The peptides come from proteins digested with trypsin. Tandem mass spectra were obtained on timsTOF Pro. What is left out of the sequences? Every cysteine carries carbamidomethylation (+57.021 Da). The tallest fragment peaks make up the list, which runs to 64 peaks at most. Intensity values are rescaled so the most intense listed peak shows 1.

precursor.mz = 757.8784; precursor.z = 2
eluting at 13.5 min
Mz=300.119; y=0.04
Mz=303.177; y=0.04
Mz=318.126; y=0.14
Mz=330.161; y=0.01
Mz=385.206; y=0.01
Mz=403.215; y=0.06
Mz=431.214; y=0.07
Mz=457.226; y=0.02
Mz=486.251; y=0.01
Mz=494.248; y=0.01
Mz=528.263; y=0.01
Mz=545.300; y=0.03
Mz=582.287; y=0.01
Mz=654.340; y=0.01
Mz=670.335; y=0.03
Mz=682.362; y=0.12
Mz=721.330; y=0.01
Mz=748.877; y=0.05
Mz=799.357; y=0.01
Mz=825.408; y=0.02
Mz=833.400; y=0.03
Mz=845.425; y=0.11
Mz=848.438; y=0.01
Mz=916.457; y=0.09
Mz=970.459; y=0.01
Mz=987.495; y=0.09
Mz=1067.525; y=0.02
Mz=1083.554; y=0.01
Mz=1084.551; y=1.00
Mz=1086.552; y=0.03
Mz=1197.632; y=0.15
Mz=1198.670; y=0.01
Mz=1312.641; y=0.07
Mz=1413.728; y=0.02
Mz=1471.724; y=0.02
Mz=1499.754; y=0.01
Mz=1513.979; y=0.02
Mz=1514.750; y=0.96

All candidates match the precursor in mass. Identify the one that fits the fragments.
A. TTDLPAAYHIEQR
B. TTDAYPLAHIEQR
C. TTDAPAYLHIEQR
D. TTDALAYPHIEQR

Candidate A. For the b and y ions, the match counts are 18 for A, 10 for B, 10 for C and 10 for D.

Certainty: 0.99
Peak identities:
m/z 303.177: y2
m/z 545.300: y4
m/z 682.362: y5
m/z 845.425: y6
m/z 916.457: y7
m/z 987.495: y8
m/z 494.248: y8²⁺
m/z 1084.551: y9
m/z 1197.632: y10
m/z 1312.641: y11
m/z 1413.728: y12
m/z 318.126: b3
m/z 431.214: b4
m/z 528.263: b5
m/z 670.335: b7
m/z 833.400: b8
m/z 970.459: b9
m/z 1083.554: b10
m/z 1067.525: y9-NH3
m/z 300.119: b3-H2O
m/z 403.215: a4
m/z 748.877: parent-H2O²⁺
m/z 1514.750: parent